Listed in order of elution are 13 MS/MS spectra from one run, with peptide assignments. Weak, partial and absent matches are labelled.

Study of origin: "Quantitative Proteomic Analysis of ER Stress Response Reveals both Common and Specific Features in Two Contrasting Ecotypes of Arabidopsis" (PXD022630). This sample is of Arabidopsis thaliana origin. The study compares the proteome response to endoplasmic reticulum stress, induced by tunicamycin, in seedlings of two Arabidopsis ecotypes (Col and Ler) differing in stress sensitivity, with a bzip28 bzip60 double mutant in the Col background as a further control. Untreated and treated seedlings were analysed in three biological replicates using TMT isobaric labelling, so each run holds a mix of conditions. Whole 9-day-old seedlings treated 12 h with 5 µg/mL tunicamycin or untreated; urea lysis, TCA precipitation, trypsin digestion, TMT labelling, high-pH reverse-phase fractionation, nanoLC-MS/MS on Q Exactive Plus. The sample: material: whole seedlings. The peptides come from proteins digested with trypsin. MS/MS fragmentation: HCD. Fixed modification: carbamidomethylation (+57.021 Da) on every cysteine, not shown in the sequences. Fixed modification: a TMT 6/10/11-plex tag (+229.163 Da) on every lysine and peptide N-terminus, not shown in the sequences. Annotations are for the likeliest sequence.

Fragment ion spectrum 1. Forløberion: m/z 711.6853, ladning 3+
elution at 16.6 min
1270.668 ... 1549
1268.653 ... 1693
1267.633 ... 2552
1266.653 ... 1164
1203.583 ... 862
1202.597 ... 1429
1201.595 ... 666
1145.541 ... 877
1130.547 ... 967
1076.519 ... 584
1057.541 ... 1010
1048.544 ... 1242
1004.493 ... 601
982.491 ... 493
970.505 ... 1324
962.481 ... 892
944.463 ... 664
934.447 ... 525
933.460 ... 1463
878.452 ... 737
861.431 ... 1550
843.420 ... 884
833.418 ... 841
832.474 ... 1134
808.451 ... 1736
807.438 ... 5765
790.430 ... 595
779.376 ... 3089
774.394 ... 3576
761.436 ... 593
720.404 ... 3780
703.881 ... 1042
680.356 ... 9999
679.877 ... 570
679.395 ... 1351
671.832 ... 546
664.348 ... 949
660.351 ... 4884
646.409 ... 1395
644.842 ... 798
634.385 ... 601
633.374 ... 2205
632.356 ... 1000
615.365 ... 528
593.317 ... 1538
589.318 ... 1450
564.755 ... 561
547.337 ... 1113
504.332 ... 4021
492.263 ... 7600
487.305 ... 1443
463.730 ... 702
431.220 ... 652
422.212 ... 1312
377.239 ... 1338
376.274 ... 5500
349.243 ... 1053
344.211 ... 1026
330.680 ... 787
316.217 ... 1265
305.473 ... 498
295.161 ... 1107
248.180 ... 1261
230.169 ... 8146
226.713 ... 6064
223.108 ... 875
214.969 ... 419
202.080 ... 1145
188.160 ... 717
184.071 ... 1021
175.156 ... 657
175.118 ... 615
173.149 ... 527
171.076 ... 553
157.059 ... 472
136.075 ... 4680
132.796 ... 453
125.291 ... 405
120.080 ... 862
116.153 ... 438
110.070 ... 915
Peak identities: 376.27 = y1, 504.33 = y2, 633.37 = y3, 720.40 = y4, 807.44 = y5, 970.51 = y6, 1057.54 = y7, 377.24 = b1, 492.26 = b2, 589.32 = b3, 660.35 = b4, 774.39 = b5, 861.43 = b6, 962.48 = b7, 1076.52 = b8, 487.31 = y2-NH3, 615.37 = y3-H2O, 843.42 = b6-H2O, 944.46 = b7-H2O, 1145.54 = b9-H2O, 349.24 = a1, 632.36 = a4, 184.07 = internal NS-H2O, 202.08 = internal NS, 120.08 = imm(F), 136.08 = imm(Y), 230.17 = cleaved tag, 634.39 = y3+i, 808.45 = y5+i
Peptide call: FDPANSTNSYSSEQK
ID confidence: near certain
Explained intensity: 52%

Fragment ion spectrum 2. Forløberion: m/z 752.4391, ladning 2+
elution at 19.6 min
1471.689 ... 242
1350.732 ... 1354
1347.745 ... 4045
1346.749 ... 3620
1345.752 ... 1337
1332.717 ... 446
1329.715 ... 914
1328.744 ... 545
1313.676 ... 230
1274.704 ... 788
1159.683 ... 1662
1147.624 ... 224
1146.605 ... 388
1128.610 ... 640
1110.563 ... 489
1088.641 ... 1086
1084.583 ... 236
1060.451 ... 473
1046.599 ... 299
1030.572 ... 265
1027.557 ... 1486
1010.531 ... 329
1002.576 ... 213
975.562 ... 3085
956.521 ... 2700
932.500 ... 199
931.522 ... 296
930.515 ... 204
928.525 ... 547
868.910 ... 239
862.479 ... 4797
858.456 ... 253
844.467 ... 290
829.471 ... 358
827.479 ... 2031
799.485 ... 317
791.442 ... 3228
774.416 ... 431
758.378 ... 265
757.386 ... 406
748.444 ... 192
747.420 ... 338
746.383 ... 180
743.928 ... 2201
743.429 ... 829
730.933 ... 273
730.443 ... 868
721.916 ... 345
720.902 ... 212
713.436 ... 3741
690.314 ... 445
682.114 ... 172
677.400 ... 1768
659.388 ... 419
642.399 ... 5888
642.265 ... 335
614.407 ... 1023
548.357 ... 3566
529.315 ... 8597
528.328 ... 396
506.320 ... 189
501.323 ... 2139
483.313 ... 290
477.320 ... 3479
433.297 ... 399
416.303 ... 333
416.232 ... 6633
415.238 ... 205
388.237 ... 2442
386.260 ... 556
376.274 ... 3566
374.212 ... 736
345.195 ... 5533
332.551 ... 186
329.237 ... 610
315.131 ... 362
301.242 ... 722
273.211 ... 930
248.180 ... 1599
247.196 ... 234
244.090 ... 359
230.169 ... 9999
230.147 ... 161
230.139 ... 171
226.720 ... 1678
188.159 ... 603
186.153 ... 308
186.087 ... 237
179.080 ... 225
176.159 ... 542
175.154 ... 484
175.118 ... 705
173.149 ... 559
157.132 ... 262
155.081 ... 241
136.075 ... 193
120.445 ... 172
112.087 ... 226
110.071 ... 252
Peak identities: 376.27 = y1, 477.32 = y2, 548.36 = y3, 677.40 = y4, 791.44 = y5, 862.48 = y6, 975.56 = y7, 1088.64 = y8, 1159.68 = y9, 345.20 = b1, 416.23 = b2, 529.32 = b3, 642.40 = b4, 713.44 = b5, 827.48 = b6, 956.52 = b7, 1027.56 = b8, 1128.61 = b9, 659.39 = y4-H2O, 774.42 = y5-NH3, 844.47 = y6-H2O, 1010.53 = b8-NH3, 388.24 = a2, 501.32 = a3, 614.41 = a4, 799.49 = a6, 928.53 = a7, 743.43 = p-H2O(2+), 743.93 = p-NH3(2+), 186.09 = internal AN, 244.09 = internal NE, 315.13 = internal ANE, 230.17 = cleaved tag
Peptide call: DALLANEATK
ID confidence: near certain
Explained intensity: 70%; Species: Arabidopsis thaliana

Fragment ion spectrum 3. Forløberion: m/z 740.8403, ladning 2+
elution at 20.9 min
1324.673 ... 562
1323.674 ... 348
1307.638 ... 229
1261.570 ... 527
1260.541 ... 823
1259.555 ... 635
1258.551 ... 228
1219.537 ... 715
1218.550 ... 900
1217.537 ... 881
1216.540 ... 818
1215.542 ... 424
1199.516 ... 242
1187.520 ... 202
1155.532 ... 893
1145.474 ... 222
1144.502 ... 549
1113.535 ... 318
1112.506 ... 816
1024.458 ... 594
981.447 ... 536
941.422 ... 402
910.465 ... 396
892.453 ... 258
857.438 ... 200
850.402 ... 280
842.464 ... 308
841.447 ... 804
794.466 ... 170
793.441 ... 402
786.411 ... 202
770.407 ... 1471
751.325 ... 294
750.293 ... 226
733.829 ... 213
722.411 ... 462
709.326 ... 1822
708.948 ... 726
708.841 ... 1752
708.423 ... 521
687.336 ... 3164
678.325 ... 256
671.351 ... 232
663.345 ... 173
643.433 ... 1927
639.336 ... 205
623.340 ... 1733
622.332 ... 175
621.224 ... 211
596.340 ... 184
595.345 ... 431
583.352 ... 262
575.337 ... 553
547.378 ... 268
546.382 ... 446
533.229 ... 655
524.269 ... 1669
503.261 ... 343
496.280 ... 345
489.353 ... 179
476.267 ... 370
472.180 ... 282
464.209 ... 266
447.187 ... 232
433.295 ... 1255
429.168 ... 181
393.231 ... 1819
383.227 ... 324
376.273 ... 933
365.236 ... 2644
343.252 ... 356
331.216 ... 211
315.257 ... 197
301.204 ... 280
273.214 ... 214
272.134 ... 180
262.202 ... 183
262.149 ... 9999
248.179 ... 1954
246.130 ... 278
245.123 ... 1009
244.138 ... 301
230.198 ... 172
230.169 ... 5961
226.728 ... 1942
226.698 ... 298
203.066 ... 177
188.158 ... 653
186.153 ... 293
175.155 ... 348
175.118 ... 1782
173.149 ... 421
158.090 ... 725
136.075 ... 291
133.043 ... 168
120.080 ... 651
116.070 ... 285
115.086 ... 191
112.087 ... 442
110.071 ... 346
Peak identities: 175.12 = y1, 262.15 = y2, 464.21 = y4, 941.42 = y8, 393.23 = b1, 639.34 = b3, 786.41 = b4, 857.44 = b5, 1219.54 = b8, 158.09 = y1-NH3, 244.14 = y2-H2O, 245.12 = y2-NH3, 447.19 = y4-NH3, 1024.46 = y9-CH4SO, 476.27 = b2-CH4SO, 575.34 = b3-CH4SO, 722.41 = b4-CH4SO, 793.44 = b5-CH4SO, 1155.53 = b8-CH4SO, 365.24 = a1, 708.84 = p-CH4SO(2+), 112.09 = imm(R-NH3), 120.08 = imm(F), 133.04 = imm(C(cam)), 136.08 = imm(Y), 230.17 = cleaved tag, 246.13 = y2-NH3+i
Peptide call: YM(ox)VFACSDSR
ID confidence: near certain
Explained intensity: 45%

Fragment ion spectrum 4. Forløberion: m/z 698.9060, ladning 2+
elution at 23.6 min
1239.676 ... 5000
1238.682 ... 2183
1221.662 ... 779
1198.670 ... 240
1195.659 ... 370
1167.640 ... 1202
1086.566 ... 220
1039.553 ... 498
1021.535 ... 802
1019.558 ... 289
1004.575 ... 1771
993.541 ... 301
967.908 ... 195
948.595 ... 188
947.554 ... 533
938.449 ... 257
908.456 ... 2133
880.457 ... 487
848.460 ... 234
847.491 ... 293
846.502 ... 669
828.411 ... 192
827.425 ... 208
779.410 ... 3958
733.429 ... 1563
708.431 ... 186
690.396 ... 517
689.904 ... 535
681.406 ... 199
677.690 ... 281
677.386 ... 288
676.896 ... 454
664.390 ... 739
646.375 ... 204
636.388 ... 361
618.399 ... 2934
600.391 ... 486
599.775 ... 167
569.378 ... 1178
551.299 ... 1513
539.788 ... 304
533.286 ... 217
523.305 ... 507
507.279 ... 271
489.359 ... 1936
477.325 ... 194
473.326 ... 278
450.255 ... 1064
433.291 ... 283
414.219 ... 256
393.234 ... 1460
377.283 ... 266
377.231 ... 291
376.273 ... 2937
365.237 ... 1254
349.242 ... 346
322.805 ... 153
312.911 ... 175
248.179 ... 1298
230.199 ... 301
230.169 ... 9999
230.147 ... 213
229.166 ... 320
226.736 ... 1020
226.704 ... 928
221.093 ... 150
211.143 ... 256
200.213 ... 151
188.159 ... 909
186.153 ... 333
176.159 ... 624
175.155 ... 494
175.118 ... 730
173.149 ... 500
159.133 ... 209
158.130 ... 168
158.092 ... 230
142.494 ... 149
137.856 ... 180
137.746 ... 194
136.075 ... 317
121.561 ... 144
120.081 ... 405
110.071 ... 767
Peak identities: 376.27 = y1, 489.36 = y2, 618.40 = y3, 733.43 = y4, 846.50 = y5, 947.55 = y6, 1004.58 = y7, 393.23 = b1, 450.26 = b2, 551.30 = b3, 664.39 = b4, 779.41 = b5, 908.46 = b6, 1021.54 = b7, 600.39 = y3-H2O, 533.29 = b3-H2O, 646.38 = b4-H2O, 365.24 = a1, 523.31 = a3, 636.39 = a4, 880.46 = a6, 993.54 = a7, 689.90 = p-H2O(2+), 690.40 = p-NH3(2+), 136.08 = imm(Y), 230.17 = cleaved tag, 377.28 = y1+i
Peptide call: YGTIDELK
ID confidence: near certain
Explained intensity: 58%

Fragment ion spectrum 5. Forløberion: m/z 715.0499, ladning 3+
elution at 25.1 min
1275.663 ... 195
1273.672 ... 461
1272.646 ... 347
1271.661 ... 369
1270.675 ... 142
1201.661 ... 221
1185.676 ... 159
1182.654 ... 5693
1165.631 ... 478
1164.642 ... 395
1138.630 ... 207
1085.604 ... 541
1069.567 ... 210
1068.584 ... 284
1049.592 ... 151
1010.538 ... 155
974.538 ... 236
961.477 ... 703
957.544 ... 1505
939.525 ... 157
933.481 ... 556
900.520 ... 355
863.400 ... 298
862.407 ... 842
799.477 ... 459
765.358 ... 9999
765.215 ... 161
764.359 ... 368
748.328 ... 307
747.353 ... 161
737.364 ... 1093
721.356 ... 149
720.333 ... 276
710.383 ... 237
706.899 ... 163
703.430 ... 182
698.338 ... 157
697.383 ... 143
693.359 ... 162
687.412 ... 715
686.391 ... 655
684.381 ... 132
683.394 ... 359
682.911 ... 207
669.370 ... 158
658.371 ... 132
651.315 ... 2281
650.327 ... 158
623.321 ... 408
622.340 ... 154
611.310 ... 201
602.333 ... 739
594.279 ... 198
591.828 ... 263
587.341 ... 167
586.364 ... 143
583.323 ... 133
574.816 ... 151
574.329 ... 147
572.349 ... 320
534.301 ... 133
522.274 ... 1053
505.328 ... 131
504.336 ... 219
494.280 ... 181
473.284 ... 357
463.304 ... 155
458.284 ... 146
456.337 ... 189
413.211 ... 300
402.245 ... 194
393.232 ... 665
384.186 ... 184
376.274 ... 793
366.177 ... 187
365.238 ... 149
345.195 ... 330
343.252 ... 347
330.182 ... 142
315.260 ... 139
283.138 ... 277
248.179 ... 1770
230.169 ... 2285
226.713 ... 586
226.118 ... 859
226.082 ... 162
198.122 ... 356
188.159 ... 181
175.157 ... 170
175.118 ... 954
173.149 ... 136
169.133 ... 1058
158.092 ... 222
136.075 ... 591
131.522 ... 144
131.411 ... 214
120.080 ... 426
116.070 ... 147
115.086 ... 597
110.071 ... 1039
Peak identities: 175.12 = y1, 402.25 = y3, 473.28 = y4, 572.35 = y5, 686.39 = y6, 799.48 = y7, 900.52 = y8, 957.54 = y9, 1085.60 = y10, 1182.65 = y11, 591.83 = y11(2+), 393.23 = b1, 522.27 = b2, 651.32 = b3, 765.36 = b4, 862.41 = b5, 961.48 = b6, 158.09 = y1-NH3, 669.37 = y6-NH3, 939.53 = y9-H2O, 1068.58 = y10-NH3, 534.30 = y10-H2O(2+), 1164.64 = y11-H2O, 1165.63 = y11-NH3, 583.32 = y11-NH3(2+), 747.35 = b4-H2O, 748.33 = b4-NH3, 365.24 = a1, 494.28 = a2, 623.32 = a3, 737.36 = a4, 933.48 = a6, 198.12 = internal PQ-CO, 226.12 = internal PQ, 283.14 = internal PQG, 384.19 = internal PQGT, 413.21 = internal NVAQ, 611.31 = internal PQGTLN, 136.08 = imm(Y), 230.17 = cleaved tag, 863.40 = b5+i
Peptide call: YEENPVPQGTLNVAQVR
ID confidence: near certain
Explained intensity: 68%; Species: Arabidopsis thaliana

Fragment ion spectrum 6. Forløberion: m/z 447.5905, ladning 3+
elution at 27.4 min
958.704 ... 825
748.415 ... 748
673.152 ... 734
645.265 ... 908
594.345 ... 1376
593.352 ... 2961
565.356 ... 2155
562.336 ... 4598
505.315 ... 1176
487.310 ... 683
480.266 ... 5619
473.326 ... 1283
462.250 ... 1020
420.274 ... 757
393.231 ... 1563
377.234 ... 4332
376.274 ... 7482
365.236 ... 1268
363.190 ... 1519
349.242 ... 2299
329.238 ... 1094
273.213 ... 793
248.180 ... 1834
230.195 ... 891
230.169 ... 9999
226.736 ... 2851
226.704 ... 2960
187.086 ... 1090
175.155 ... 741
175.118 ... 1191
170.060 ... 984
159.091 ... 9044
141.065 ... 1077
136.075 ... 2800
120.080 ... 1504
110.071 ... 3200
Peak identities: 376.27 = y1, 505.32 = y2, 562.34 = y3, 748.42 = y4, 393.23 = b1, 480.27 = b2, 593.35 = b3, 487.31 = y2-H2O, 462.25 = b2-H2O, 365.24 = a1, 565.36 = a3, 136.08 = imm(Y), 159.09 = imm(W), 230.17 = cleaved tag
Peptide call: YSLWGEK
ID confidence: near certain
Explained intensity: 60%

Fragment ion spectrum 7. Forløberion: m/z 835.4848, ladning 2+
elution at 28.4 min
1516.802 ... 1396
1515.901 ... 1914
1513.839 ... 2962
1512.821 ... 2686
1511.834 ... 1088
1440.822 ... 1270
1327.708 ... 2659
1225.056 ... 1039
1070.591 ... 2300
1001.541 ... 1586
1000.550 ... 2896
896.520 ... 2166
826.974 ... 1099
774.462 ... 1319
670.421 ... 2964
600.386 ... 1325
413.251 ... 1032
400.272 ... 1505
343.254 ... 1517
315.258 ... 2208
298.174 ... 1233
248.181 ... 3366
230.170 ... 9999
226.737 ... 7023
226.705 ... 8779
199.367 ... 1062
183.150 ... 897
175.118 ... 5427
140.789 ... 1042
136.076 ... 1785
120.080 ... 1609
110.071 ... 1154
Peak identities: 175.12 = y1, 670.42 = y6, 896.52 = y8, 1070.59 = y10, 1327.71 = y13, 343.25 = b1, 400.27 = b2, 600.39 = b4, 774.46 = b6, 1000.55 = b8, 315.26 = a1, 826.97 = p-NH3(2+), 298.17 = internal PIS, 230.17 = cleaved tag, 1001.54 = b8+i
Peptide call: LGTVSSPEPISVVR
ID confidence: very likely
Explained intensity: 50%; Species: Arabidopsis thaliana

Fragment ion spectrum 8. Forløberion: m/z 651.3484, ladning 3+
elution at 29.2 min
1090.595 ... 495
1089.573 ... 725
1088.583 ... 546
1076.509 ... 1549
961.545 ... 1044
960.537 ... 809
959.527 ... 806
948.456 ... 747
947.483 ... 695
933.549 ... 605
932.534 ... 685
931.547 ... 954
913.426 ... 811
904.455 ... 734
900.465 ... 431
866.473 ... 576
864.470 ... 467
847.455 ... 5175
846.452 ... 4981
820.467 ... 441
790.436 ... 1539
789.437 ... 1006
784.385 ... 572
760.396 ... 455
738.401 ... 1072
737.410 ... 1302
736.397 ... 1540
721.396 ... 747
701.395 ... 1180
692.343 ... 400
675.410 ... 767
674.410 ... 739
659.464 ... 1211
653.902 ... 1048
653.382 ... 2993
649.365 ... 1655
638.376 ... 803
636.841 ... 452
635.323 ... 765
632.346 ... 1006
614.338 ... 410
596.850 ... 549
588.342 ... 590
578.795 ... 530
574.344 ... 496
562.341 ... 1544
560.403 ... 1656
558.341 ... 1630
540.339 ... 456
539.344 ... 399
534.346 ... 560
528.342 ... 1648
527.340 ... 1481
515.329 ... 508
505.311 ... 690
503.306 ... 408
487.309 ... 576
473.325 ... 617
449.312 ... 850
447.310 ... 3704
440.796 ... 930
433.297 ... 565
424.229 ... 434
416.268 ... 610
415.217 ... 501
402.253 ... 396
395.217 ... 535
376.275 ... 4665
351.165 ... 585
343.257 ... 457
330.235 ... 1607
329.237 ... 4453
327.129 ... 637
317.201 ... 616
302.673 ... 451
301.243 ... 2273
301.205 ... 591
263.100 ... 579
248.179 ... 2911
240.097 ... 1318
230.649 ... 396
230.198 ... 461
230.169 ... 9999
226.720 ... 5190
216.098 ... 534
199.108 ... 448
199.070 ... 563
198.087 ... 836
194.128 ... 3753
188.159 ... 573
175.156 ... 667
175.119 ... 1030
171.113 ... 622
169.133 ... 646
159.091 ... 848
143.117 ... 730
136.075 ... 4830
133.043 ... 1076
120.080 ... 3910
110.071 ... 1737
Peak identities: 376.28 = y1, 447.31 = y2, 562.34 = y3, 649.37 = y4, 736.40 = y5, 864.47 = y6, 329.24 = b1, 527.34 = b3, 674.41 = b4, 789.44 = b5, 846.45 = b6, 959.53 = b7, 1088.58 = b8, 632.35 = y4-NH3, 847.46 = y6-NH3, 424.23 = y6-NH3(2+), 1089.57 = y8-NH3, 301.24 = a1, 931.55 = a7, 120.08 = imm(F), 230.17 = cleaved tag, 330.24 = b1+i, 737.41 = y5+i, 738.40 = y5+2i, 960.54 = b7+i
Peptide call: VPTFDGLEQSSDAK
ID confidence: near certain
Explained intensity: 44%

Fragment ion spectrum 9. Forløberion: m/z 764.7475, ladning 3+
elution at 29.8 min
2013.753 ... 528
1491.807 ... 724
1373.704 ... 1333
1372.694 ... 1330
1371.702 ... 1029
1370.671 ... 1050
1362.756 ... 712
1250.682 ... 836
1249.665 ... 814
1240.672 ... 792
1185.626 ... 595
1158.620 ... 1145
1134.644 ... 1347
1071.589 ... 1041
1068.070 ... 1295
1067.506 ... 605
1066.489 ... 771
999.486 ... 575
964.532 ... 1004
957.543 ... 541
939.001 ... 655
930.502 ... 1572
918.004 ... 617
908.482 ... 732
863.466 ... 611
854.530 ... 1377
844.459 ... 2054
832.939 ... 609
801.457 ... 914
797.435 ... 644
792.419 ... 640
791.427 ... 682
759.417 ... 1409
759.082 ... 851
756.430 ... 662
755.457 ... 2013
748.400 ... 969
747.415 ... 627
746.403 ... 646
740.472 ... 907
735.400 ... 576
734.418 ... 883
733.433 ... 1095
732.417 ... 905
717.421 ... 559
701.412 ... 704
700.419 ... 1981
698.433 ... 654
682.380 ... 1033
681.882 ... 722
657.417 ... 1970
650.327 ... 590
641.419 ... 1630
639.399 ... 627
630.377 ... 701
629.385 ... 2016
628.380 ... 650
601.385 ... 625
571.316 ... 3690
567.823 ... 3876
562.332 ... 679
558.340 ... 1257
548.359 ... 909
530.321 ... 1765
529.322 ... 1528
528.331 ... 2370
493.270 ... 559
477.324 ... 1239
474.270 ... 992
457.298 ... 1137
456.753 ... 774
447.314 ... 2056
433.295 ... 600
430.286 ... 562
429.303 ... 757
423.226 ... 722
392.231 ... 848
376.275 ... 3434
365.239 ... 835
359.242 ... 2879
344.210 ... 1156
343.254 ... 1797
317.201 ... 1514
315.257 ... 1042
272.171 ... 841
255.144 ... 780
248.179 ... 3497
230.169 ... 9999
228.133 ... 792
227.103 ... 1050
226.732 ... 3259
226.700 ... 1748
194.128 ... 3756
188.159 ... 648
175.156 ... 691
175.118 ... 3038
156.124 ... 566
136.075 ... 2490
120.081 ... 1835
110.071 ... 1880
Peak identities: 376.28 = y1, 477.32 = y2, 548.36 = y3, 734.42 = y5, 908.48 = y7, 832.94 = y14(2+), 317.20 = b1, 430.29 = b2, 628.38 = b4, 844.46 = b6, 957.54 = b7, 1071.59 = b8, 359.24 = y1-NH3, 601.39 = y4-H2O, 759.08 = p-NH3(3+), 230.17 = cleaved tag, 759.42 = p-NH3(3+)+i
Peptide call: SLPTSELNLAESSDAATK
ID confidence: near certain
Explained intensity: 23%

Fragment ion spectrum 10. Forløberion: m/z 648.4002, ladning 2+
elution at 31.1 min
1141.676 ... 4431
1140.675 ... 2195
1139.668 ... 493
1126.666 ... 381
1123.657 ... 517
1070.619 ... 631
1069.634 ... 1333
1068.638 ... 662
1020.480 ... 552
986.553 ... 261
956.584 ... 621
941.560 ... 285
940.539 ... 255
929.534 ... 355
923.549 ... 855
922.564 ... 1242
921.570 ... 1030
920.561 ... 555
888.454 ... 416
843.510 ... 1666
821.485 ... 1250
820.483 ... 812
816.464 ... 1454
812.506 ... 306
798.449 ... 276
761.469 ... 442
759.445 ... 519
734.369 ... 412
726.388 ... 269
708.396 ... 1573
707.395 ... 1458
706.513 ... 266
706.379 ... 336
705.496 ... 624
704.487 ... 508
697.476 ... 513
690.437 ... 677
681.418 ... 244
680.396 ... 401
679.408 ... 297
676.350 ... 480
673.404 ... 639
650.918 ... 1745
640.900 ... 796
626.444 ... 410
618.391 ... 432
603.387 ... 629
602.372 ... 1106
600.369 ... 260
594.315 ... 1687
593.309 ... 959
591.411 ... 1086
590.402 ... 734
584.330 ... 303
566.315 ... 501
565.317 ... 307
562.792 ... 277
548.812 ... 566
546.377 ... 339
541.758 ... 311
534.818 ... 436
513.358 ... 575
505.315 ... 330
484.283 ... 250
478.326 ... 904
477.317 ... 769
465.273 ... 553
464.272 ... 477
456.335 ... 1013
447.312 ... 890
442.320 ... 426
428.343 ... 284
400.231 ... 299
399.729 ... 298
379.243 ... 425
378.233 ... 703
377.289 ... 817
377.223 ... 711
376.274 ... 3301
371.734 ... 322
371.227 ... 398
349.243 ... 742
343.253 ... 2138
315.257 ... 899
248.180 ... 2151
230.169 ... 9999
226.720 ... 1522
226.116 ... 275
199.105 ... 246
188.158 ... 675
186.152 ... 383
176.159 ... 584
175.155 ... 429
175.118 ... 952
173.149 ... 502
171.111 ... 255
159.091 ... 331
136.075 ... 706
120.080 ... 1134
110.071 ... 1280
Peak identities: 376.27 = y1, 477.32 = y2, 590.40 = y3, 377.22 = b1, 464.27 = b2, 593.31 = b3, 706.38 = b4, 343.25 = y4-H2O(2+), 349.24 = a1, 565.32 = a3, 120.08 = imm(F), 230.17 = cleaved tag
Peptide call: FSEILTK
ID confidence: very likely
Explained intensity: 26%

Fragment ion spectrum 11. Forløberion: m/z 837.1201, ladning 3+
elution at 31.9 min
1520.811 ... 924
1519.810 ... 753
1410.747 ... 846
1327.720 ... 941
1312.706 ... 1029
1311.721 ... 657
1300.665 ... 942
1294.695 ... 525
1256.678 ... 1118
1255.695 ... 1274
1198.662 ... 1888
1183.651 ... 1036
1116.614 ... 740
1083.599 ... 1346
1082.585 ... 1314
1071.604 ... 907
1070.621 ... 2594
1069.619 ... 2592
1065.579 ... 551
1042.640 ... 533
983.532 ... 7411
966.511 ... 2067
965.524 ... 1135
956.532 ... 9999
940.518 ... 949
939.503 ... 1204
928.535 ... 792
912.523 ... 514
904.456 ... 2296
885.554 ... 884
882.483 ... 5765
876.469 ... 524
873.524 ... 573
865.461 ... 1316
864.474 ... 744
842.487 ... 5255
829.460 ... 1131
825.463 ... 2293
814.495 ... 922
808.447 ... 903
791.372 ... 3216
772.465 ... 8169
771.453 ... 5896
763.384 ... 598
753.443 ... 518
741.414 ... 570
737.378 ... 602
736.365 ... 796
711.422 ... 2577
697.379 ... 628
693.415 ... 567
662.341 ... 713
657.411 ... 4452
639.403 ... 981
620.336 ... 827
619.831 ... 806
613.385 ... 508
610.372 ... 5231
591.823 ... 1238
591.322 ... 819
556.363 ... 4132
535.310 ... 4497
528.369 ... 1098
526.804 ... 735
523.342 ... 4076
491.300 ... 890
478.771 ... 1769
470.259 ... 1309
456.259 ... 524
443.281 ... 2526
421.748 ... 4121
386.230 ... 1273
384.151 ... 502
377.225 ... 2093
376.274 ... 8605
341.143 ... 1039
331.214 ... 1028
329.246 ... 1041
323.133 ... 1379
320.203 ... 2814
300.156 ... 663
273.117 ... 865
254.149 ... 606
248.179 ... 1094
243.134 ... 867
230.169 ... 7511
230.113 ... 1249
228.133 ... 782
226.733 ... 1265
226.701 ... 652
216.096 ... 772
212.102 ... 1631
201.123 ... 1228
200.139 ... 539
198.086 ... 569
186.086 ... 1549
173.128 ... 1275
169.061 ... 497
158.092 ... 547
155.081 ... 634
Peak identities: 376.27 = y1, 523.34 = y2, 610.37 = y3, 711.42 = y4, 825.46 = y5, 882.48 = y6, 983.53 = y7, 1183.65 = y9, 443.28 = b2, 556.36 = b3, 657.41 = b4, 771.45 = b5, 842.49 = b6, 956.53 = b7, 1069.62 = b8, 1198.66 = b9, 693.42 = y4-H2O, 864.47 = y6-H2O, 865.46 = y6-NH3, 965.52 = y7-H2O, 966.51 = y7-NH3, 1065.58 = y8-NH3, 639.40 = b4-H2O, 753.44 = b5-H2O, 939.50 = b7-NH3, 1410.75 = b12-NH3, 528.37 = a3, 814.50 = a6, 928.54 = a7, 158.09 = internal NA-CO, 173.13 = internal TV-CO, 186.09 = internal NA, 198.09 = internal TN-H2O, 200.14 = internal NL-CO, 201.12 = internal TV, 212.10 = internal GAT-H2O, 216.10 = internal TN, 228.13 = internal NL, 230.11 = internal GAT, 243.13 = internal LE, 273.12 = internal TGN, 300.16 = internal LEG, 230.17 = cleaved tag, 940.52 = b7-NH3+i, 1070.62 = b8+i
Peptide call: VNLTNANLEGATVTGNTSFK
ID confidence: near certain
Explained intensity: 61%

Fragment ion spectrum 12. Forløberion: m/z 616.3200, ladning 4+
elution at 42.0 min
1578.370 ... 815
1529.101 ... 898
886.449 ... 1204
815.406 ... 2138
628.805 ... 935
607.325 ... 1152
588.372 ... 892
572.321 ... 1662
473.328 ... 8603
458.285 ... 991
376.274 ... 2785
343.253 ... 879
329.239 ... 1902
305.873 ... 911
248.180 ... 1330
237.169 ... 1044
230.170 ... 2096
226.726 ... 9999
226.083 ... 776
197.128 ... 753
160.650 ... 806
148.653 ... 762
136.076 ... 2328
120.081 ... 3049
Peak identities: 376.27 = y1, 473.33 = y2, 237.17 = y2(2+), 329.24 = b1, 458.29 = b2, 572.32 = b3, 815.41 = b5, 886.45 = b6, 230.17 = cleaved tag
Peptide call: VENQDAIDAAMVGM(ox)LADPK
ID confidence: toss-up
Next best: VENQDAIDAAM(ox)VGMLADPK (long shot)

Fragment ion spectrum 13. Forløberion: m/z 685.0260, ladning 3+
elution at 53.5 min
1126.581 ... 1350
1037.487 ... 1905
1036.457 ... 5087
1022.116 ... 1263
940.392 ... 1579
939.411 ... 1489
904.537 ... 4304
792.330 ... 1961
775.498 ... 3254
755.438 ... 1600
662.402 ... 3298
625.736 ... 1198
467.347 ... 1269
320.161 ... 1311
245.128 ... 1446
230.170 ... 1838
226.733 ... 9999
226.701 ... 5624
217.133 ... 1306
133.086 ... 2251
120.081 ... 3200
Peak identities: 792.33 = y6, 939.41 = y7, 1036.46 = y8, 662.40 = b4, 775.50 = b5, 904.54 = b6, 320.16 = internal ATF, 120.08 = imm(F), 230.17 = cleaved tag
Peptide call: LATFLELPFTEEEER
ID confidence: very likely
Explained intensity: 46%; Species: Arabidopsis thaliana